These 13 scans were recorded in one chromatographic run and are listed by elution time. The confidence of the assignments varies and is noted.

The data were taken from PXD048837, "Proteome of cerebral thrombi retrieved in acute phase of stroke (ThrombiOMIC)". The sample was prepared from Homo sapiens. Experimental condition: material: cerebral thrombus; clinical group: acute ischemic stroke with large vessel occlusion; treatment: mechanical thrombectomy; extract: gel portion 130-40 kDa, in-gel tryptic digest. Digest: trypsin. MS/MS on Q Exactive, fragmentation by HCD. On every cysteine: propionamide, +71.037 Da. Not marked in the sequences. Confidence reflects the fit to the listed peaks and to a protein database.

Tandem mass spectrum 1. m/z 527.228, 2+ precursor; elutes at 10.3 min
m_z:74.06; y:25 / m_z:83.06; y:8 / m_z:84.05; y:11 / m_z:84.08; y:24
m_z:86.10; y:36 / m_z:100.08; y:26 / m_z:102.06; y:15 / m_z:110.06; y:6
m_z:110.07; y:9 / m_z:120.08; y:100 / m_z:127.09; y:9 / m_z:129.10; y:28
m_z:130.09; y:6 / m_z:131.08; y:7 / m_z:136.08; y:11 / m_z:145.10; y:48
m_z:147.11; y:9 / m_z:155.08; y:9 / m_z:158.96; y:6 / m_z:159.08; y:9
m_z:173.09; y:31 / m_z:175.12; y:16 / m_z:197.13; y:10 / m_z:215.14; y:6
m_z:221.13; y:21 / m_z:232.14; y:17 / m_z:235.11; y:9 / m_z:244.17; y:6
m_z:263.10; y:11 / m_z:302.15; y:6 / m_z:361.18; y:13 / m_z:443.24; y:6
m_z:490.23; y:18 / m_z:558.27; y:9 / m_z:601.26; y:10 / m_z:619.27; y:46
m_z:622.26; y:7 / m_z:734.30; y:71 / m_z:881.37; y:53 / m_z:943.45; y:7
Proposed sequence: ATFDEEEGR - very strong
Elemental formula: C43H64N12O19
Fragment matches: imm. T = 74.06; imm. E-H2O = 84.05; imm. E = 102.06; imm. F = 120.08; a2 = 145.10; b2-H2O = 155.08; b2 = 173.09; y1 = 175.12; y2 = 232.14; internal-FD-CO = 235.11; internal-FD = 263.10; b3-H2O = 302.15; y3 = 361.18; y4 = 490.23; y5-H2O = 601.26; y5 = 619.27; y6 = 734.30; y7 = 881.37

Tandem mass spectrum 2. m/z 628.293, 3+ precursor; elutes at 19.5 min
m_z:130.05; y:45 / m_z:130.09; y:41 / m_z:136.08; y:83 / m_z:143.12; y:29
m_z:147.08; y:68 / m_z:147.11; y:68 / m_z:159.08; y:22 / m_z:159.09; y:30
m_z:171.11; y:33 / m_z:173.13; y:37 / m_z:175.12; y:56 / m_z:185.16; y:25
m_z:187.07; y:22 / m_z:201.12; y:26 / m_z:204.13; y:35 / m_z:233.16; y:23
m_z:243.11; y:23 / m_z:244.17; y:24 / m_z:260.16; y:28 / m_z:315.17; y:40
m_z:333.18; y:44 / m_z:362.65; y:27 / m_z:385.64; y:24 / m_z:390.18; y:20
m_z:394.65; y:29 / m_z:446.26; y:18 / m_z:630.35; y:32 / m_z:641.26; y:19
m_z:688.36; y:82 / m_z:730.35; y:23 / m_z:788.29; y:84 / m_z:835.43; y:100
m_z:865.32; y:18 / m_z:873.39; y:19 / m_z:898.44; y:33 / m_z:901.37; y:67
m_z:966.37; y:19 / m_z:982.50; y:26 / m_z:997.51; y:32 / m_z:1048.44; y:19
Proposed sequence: TEHGSEM[Oxidation]LFFGNAIEGK - very strong
Elemental formula: C82H123N21O28S
Fragment matches: y1-NH3 = 130.09; y1 = 147.11; internal-EG-CO = 159.08; internal-EG = 187.07; y2 = 204.13; internal-GNA = 243.11; y3-H2O = 315.17; y3 = 333.18; b7-H2O++ = 385.64; internal-FGNA = 390.18; b7++ = 394.65; y4 = 446.26; b6 = 641.26; y7 = 688.36; b7 = 788.29; y8 = 835.43; b8 = 901.37; y9 = 982.50; b9 = 1048.44

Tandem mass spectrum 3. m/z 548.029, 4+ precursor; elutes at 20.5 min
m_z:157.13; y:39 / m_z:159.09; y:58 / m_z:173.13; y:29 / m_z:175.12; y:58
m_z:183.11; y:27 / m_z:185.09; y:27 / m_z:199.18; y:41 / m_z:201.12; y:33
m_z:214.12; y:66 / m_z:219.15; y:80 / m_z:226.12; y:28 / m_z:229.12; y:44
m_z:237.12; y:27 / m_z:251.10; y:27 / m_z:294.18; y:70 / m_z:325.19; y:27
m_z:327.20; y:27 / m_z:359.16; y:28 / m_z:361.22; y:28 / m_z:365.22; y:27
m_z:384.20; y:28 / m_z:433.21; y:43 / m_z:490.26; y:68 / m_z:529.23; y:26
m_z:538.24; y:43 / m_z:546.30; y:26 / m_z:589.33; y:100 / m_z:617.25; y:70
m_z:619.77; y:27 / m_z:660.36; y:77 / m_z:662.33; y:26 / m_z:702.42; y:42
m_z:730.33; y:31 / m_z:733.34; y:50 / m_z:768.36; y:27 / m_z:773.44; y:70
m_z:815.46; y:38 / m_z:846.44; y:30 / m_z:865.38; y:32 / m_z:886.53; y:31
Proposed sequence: FVHTSFHGVGHDYVQLAFK - weak
Fragment matches: y3++ = 183.11; a2 = 219.15; y2 = 294.18; y3 = 365.22; b3 = 384.20; y5-NH3 = 589.33

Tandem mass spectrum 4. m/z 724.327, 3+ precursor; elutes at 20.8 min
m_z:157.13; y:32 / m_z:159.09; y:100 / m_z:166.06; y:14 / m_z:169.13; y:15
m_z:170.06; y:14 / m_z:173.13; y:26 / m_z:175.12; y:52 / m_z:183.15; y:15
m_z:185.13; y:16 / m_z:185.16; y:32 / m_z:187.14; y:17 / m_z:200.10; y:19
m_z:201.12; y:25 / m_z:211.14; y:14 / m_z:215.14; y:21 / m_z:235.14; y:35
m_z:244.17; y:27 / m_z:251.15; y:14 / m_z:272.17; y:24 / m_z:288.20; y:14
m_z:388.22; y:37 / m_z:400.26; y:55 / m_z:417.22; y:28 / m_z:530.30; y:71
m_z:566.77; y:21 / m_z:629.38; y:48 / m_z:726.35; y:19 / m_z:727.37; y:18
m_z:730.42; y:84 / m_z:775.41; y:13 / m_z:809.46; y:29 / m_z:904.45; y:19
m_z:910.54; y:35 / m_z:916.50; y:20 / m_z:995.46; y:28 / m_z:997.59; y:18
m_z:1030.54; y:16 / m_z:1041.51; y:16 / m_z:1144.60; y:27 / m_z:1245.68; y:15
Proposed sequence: VYCDMNTENGGWTVIQNR - strong
Elemental formula: C91H139N27O31S2
Fragment matches: imm. W = 159.09; internal-TV-CO = 173.13; y1 = 175.12; internal-TV = 201.12; a2 = 235.14; y3 = 417.22; y4 = 530.30; y5 = 629.38; y6 = 730.42; y7 = 916.50; y9 = 1030.54

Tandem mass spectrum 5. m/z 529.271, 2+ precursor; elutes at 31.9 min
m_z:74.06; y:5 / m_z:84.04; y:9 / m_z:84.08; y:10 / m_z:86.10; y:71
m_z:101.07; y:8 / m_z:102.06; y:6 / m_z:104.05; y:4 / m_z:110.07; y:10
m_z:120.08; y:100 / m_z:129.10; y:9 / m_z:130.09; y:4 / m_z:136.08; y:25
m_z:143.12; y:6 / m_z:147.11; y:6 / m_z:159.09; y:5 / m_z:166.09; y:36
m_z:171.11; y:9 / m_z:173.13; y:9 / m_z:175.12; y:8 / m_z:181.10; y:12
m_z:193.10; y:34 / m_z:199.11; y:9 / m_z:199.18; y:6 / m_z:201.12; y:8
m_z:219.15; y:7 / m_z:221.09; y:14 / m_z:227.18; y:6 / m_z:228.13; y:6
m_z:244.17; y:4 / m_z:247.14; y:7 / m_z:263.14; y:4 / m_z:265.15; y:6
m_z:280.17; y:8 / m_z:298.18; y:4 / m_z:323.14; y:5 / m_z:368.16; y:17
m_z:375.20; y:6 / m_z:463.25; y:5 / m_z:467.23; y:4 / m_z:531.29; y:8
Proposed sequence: not identified

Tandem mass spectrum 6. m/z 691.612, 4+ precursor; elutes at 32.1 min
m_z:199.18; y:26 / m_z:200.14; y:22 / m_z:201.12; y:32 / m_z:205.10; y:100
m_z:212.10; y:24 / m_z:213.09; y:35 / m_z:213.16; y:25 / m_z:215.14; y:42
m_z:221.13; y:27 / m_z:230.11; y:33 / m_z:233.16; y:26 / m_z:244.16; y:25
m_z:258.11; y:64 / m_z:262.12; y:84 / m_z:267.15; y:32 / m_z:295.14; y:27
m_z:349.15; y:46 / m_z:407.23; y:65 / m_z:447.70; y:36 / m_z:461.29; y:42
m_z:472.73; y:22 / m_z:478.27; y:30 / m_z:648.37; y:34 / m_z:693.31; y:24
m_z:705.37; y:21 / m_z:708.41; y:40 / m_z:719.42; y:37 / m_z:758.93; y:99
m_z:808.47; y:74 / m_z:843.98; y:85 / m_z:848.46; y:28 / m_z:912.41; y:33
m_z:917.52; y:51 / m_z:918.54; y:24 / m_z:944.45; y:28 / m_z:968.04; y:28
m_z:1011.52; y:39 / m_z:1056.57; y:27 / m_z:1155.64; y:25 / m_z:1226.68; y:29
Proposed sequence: QEPSQGTTTFAVTSILRVAAEDWKK - strong
Elemental formula: C122H195N33O40
Fragment matches: a2 = 230.11; b2 = 258.11; y3 = 461.29; y5 = 705.37; y12++ = 708.41; y13++ = 758.93; y14++ = 808.47; y15++ = 843.98; b9-H2O = 912.41; y16++ = 917.52; y17++ = 968.04
Another precursor seems to contribute: ADAVTLDGGFIYEAGLAPYK (3+), giving y3 = 407.23; y4 = 478.27; y6 = 648.37; y8 = 848.46; y9 = 1011.52

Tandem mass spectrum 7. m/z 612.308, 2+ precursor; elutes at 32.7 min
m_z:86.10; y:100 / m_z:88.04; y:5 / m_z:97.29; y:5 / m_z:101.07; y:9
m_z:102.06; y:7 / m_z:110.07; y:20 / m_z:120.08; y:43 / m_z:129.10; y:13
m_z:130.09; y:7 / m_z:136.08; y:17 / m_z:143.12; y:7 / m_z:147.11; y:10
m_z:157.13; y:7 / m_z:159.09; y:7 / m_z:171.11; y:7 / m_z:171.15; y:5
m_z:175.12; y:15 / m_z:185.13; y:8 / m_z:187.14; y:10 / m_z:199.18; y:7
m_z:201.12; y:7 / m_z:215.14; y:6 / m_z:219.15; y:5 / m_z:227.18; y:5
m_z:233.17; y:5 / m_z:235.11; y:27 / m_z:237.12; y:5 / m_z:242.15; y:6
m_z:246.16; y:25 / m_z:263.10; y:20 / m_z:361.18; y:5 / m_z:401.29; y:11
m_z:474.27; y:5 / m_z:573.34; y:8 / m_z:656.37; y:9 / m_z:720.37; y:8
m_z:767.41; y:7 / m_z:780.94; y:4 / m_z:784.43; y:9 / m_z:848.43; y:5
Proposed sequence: DFLQM[Oxidation]VLDAR - very strong
Elemental formula: C53H86N14O17S
Fragment matches: imm. L/I = 86.10; a1 = 88.04; imm. Q = 101.07; imm. F = 120.08; y1 = 175.12; a2 = 235.11; internal-LQ = 242.15; y2 = 246.16; b2 = 263.10; y3 = 361.18; y4 = 474.27; y5 = 573.34; y6-CH4SO = 656.37; y6 = 720.37; y7-CH4SO = 784.43; y7 = 848.43

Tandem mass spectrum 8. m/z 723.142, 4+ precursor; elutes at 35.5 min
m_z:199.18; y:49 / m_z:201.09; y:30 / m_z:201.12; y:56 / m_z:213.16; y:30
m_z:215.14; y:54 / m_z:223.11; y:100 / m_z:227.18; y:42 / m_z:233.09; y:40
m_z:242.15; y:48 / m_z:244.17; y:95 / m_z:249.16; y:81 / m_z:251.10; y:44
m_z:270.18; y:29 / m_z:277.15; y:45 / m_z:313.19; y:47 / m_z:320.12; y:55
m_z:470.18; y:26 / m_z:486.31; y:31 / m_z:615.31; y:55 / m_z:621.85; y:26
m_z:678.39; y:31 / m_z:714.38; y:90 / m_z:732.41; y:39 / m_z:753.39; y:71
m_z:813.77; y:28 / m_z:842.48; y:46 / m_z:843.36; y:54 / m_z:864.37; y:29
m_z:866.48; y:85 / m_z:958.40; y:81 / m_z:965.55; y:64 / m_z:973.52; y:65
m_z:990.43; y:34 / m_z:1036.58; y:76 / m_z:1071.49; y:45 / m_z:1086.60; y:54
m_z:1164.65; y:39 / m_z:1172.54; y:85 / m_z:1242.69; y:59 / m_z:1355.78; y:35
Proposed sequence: YSSLAEAASKADGLAVIGVLMKVGEANPK - strong
Elemental formula: C127H213N33O41S
Fragment matches: a2 = 223.11; b2-H2O = 233.09; internal-GLA = 242.15; y2 = 244.17; b2 = 251.10; internal-VIG = 270.18; b3-H2O = 320.12; y6 = 615.31; y12++ = 621.85; y13++ = 678.39; y7 = 714.38; y25+++ = 813.77; y8 = 842.48; y9 = 973.52; y10 = 1086.60; y12 = 1242.69; y13 = 1355.78

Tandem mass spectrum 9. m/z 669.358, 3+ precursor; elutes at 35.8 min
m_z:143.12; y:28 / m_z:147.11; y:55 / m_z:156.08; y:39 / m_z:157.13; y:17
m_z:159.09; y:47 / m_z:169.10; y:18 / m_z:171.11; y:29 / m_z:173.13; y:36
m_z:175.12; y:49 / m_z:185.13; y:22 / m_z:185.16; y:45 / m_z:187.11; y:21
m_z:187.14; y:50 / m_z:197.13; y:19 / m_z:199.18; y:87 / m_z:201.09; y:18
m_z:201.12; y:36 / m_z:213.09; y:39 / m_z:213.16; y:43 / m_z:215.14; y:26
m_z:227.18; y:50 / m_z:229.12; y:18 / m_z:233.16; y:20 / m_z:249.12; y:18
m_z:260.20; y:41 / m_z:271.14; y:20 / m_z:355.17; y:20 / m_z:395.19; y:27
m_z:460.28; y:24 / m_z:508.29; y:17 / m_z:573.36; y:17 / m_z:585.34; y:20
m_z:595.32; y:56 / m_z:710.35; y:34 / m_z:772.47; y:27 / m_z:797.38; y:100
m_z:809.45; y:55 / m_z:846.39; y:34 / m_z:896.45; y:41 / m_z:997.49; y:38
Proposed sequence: WSVIVIPDVTVSDSGLYR - strong
Elemental formula: C92H144N22O28
Fragment matches: imm. W = 159.09; y1 = 175.12; b3-H2O = 355.17; y4 = 508.29; b5 = 585.34; y5 = 595.32; y6 = 710.35; y7 = 797.38; y8 = 896.45; y9 = 997.49

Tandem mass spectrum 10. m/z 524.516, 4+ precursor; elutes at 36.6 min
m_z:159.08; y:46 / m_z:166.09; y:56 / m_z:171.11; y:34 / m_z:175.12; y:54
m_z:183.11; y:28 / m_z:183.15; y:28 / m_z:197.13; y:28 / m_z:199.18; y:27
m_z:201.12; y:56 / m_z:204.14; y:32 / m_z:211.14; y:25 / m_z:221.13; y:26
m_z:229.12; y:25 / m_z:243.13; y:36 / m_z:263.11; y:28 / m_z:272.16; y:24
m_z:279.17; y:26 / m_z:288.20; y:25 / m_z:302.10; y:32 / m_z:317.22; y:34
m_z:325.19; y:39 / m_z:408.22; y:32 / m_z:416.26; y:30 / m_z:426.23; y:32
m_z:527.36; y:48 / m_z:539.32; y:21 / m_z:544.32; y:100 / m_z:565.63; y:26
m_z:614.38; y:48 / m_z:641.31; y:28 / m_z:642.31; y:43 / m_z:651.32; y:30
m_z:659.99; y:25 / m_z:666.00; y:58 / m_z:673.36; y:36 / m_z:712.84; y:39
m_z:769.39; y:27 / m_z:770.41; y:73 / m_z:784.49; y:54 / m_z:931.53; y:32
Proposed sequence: no reliable match
Part of the spectrum fits: SALASVIM[Oxidation]GLSPILGK (3+), giving b2 = 159.08; y2 = 204.14; b3 = 272.16; y3 = 317.22; y5 = 527.36; y6 = 614.38; y8 = 784.49; y9 = 931.53

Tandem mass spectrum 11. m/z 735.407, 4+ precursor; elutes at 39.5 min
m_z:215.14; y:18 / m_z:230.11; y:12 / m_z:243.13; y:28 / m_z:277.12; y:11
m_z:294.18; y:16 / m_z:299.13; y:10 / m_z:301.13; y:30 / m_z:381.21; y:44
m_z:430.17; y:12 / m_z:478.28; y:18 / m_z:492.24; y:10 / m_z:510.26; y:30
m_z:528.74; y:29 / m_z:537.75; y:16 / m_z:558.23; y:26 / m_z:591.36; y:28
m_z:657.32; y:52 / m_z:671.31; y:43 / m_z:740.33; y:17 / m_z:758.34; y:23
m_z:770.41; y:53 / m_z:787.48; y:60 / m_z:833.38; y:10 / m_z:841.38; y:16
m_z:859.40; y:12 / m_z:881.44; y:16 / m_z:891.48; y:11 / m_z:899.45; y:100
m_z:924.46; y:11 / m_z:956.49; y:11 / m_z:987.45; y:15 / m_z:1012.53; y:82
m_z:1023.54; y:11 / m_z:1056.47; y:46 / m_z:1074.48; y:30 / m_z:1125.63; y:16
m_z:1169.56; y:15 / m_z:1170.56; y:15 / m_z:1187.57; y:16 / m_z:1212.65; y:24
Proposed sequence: IPPDSEATLVLVGRADFLEQPVLGFVR - strong
Elemental formula: C135H216N34O39
Fragment matches: y4 = 478.28; b5-H2O = 492.24; b5 = 510.26; y5 = 591.36; y7 = 787.48; b17++ = 891.48; b9 = 924.46; b19++ = 1012.53; b10 = 1023.54

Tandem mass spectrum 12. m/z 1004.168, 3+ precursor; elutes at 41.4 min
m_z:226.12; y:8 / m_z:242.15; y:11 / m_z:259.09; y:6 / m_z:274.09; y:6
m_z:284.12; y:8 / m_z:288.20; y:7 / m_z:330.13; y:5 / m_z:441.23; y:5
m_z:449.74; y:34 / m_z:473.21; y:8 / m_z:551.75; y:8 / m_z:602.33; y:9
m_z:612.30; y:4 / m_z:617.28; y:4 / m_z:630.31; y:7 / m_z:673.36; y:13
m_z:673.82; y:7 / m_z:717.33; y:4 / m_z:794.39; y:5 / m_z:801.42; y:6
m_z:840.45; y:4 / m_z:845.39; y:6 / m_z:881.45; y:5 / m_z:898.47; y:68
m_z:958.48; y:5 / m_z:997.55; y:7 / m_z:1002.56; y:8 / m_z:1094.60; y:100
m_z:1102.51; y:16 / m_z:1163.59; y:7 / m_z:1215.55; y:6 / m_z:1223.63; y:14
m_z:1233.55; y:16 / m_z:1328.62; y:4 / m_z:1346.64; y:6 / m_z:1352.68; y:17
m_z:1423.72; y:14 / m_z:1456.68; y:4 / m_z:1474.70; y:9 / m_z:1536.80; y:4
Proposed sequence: LLGSDGSPLM[Oxidation]DMLQLAEEPVPQAGQELR - strong / LLGSDGSPLMDM[Oxidation]LQLAEEPVPQAGQELR - very weak
Elemental formula: C128H212N34O45S2
Fragment matches, taking the likeliest candidate: internal-PQ = 226.12; internal-LQ = 242.15; internal-EE = 259.09; y2 = 288.20; internal-AEE = 330.13; y8-NH3++ = 441.23; y8++ = 449.74; internal-PLM[Oxidation]D = 473.21; y5 = 602.33; b7-H2O = 612.30; b7 = 630.31; y6 = 673.36; internal-PLM[Oxidation]DML = 717.33; y7 = 801.42; b9 = 840.45; y8-NH3 = 881.45; y8 = 898.47; y9 = 997.55; y10 = 1094.60; b11 = 1102.51; b12-H2O = 1215.55; y11 = 1223.63; b12 = 1233.55; b13-H2O = 1328.62; b13 = 1346.64; y12 = 1352.68; y13 = 1423.72; b14-H2O = 1456.68; b14 = 1474.70; y14 = 1536.80

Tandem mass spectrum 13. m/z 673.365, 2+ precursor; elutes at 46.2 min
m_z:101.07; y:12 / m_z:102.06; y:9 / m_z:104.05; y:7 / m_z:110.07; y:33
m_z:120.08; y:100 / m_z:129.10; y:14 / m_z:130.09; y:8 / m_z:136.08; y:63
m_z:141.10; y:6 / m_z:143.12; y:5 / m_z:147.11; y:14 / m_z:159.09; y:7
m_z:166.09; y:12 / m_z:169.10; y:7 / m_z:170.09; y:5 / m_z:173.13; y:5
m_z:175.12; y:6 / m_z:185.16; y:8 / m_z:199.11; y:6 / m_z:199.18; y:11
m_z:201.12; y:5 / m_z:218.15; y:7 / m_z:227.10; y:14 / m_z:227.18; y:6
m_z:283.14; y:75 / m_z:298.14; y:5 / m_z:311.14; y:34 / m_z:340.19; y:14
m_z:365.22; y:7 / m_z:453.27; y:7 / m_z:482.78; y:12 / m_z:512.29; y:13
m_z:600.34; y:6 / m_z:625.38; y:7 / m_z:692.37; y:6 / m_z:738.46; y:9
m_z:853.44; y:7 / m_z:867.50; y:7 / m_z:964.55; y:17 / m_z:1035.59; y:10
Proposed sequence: not identified